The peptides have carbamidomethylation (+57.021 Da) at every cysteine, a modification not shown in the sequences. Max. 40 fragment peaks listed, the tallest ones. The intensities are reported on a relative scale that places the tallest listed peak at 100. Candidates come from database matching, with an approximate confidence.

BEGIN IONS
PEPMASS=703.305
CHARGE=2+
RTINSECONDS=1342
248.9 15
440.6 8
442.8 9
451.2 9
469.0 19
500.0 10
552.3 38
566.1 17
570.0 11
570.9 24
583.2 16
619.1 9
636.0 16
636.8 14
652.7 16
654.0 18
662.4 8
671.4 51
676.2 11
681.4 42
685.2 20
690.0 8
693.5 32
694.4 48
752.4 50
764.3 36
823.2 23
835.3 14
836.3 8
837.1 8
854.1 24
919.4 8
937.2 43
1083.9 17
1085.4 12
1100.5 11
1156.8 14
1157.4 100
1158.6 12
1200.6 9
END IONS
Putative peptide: TM[Oxidation]GYNAAETFER (very high)
Cleavages seen: 9 of 11; Protein: HPr kinase/phosphorylase (hprK, A0A2T5IMG9); Position in protein: 287-298; Protein's organism: Trichococcus patagoniensis; Precursor neutral mass: 1404.595 Da
Peak labels: 1157.4 is y10, 752.4 is y6, 694.4 is precursor-H2O++, 937.2 is y8, 681.4 is y5, 552.3 is y4, 854.1 is b8, 823.2 is y7, 469.0 is b4, 654.0 is b6, 566.1 is b5-NH3, 636.0 is b6-H2O, 583.2 is b5, 652.7 is y11++, 248.9 is b2, 1085.4 is b10-NH3, 1100.5 is y9, 451.2 is y3, 837.1 is b8-NH3

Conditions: The analysed material came from Trichococcus patagoniensis. Recorded for this sample: strain: DSM 18806T; material: cells; treatment: growth at 30 °C; extract: French press lysate, in-gel tryptic digest; fraction: gel slice c. Peptides were generated by digestion with trypsin. How were the spectra acquired? On LTQ Orbitrap, using CID. Fragment m/z values are accurate only to about 0.5.